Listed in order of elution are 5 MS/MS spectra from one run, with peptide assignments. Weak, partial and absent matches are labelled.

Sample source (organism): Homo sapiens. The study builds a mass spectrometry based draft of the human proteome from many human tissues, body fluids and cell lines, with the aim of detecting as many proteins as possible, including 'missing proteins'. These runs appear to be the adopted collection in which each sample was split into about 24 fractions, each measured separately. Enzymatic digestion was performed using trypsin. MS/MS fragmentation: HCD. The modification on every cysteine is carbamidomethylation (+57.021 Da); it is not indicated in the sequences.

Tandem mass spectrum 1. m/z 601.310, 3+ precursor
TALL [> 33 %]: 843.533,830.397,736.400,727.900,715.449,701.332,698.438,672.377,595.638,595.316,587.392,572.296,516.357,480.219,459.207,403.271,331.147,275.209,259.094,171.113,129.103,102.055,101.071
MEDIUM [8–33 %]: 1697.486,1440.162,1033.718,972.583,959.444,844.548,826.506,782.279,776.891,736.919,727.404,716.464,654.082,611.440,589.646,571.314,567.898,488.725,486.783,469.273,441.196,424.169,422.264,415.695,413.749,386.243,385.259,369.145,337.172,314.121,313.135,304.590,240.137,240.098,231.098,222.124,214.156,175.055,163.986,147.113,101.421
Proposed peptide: (ac)-CKQLEEEQQALQKK, secure
Share of listed intensity explained: 68%
Protein: Tropomyosin beta chain (TPM2, P07951)
Residues: 36-49
Taxon: Homo sapiens
Neutral mass: 1800.908 Da
Matched peaks:
- imm. E, 102.055
- y6+, 715.449
- imm. Q, 101.071
- y5+, 587.392
- precursor-NH3+++, 595.638
- y12++, 736.400
- b5+, 701.332
- b3+, 459.207
- b4+, 572.296
- y1-H2O+, 129.103
- b2+, 331.147
- y2+, 275.209
- y3+, 403.271
- b6+, 830.397
- EE internal, 259.094
- y11++, 672.377
- y12-NH3++, 727.900
- y4+, 516.357
- b7++, 480.219
- y6-NH3+, 698.438
- precursor-H2O+++, 595.316
- y7-NH3++, 413.749
- y12-H2O++, 727.404
- b6++, 415.695
- a1+, 175.055
- y8++, 486.783
- y1+, 147.113
- y7++, 422.264
- b3-H2O+, 441.196
- b2-H2O+, 313.135
- EE-CO internal, 231.098
- y3-H2O+, 385.259
- y3-NH3+, 386.243
- b2-NH3+, 314.121

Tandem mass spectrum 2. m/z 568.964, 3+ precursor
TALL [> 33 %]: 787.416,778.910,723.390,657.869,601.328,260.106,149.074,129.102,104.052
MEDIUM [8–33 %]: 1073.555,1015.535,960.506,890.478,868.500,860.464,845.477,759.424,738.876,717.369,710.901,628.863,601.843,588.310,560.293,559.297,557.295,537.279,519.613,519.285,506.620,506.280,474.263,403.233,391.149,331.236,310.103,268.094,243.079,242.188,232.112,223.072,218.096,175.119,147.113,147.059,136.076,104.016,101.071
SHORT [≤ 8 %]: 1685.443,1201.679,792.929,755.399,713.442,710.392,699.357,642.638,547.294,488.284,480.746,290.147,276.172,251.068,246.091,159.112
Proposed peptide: MQMLKLDKENALDR, uncertain; else MQMLKLDKENAIDR, uncertain
The sequence fits with Ile and with Leu.
Neutral mass: 1703.870 Da
Matched peaks under the best match:
- y12++, 723.390
- imm. M, 104.052
- b2+, 260.106
- y13-NH3++, 778.910
- y10++, 601.328
- y11++, 657.869
- y13++, 787.416
- y9++, 537.279
- y5+, 588.310
- y9+, 1073.555
- b2-NH3+, 243.079
- y4+, 474.263
- b3+, 391.149
- y3+, 403.233
- y1+, 175.119
- b9++, 559.297
- imm. Q, 101.071
- LK internal, 242.188
- a2+, 232.112
- y2+, 290.147
- b12-H2O++, 699.357
- y8++, 480.746

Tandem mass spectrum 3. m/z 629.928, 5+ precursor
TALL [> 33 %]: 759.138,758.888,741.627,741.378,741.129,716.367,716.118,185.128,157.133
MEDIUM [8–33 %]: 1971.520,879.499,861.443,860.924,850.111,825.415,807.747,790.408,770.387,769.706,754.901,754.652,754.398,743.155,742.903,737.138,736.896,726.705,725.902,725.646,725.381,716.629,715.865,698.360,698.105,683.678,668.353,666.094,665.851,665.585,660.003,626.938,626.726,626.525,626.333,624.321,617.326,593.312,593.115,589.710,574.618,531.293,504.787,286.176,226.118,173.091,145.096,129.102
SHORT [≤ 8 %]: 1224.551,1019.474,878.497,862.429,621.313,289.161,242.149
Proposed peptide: LATALQKLEEAEKAADESERGM(ox)KVIENR, probable
Share of listed intensity explained: 22%
Neutral mass: 3144.604 Da
Matched peaks:
- a2+, 157.133
- b2+, 185.128
- y15++, 860.924
- b3+, 286.176
- precursor-NH3^5, 626.525
- precursor-NH3^5 iso1, 626.726
- y4+, 531.293
- y14++, 825.415
- precursor-H2O^5, 626.333
- y18+++, 683.678
- y19+++, 726.705
- y22+++, 850.111
- y20+++, 769.706
- y10++, 624.321
- y17+++, 660.003
- y2+, 289.161

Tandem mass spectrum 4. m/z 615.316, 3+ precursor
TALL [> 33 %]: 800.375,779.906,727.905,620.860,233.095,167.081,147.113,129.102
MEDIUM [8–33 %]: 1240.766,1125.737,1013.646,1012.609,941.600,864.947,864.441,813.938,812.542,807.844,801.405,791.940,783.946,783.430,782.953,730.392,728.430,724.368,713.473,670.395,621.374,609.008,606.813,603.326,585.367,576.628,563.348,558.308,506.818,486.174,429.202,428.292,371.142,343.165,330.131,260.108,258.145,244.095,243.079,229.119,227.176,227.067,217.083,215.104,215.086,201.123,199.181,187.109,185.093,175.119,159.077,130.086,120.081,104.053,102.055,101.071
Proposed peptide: EMQDVDLAEVKPLVEK isolated at M+1, probable
Share of listed intensity explained: 46%
Protein: Protein NDRG1 (NDRG1, Q92597)
Residues: 4-19
Taxon: Homo sapiens
Neutral mass: 1842.926 Da (M+1 peak)
Matched peaks:
- y1-H2O+, 129.102
- a2+, 233.095
- y11++, 620.860
- y13++, 727.905
- y1+, 147.113
- a1+, 102.055
- y14-NH3++, 783.430
- y9+, 1012.609
- imm. Q, 101.071
- y5+, 585.367
- b2-H2O+, 243.079
- y1-NH3+, 130.086
- y14++, 791.940
- y10++, 563.348
- y12++, 670.395
- b3-H2O+, 371.142
- DVD internal, 330.131
- imm. M, 104.053
- y2-H2O+, 258.145

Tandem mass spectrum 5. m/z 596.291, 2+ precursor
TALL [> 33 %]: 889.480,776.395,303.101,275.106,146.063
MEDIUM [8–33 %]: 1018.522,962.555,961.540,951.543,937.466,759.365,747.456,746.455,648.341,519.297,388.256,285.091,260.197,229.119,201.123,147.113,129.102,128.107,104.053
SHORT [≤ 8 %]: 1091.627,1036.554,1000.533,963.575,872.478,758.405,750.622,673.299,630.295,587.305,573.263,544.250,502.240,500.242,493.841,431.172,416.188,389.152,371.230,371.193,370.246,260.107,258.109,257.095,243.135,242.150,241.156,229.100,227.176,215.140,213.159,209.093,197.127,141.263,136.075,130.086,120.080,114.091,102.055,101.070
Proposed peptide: (ac)-MELQEMQLK, uncertain; else (ac)-MEIQEMQLK, uncertain
The sequence fits with Ile and with Leu.
Neutral mass: 1190.567 Da
Matched peaks under the best match:
- a1+, 146.063
- y7+, 889.480
- b2+, 303.101
- a2+, 275.106
- y6+, 776.395
- y8+, 1018.522
- y5+, 648.341
- y6-NH3+, 759.365
- y4+, 519.297
- b2-H2O+, 285.091
- y1+, 147.113
- y1-H2O+, 129.102
- y3+, 388.256
- y2+, 260.197
- imm. M, 104.053
- QEM internal, 389.152
- b3+, 416.188
- MQ internal, 260.107
- QE internal, 258.109
- b5+, 673.299
- imm. E, 102.055
- imm. Q, 101.070
- ELQ internal, 371.193
- LQ internal, 242.150
- y1-NH3+, 130.086
- y3-H2O+, 370.246
- b4+, 544.250
- y3-NH3+, 371.230
- EL internal, 243.135
- EL-CO internal, 215.140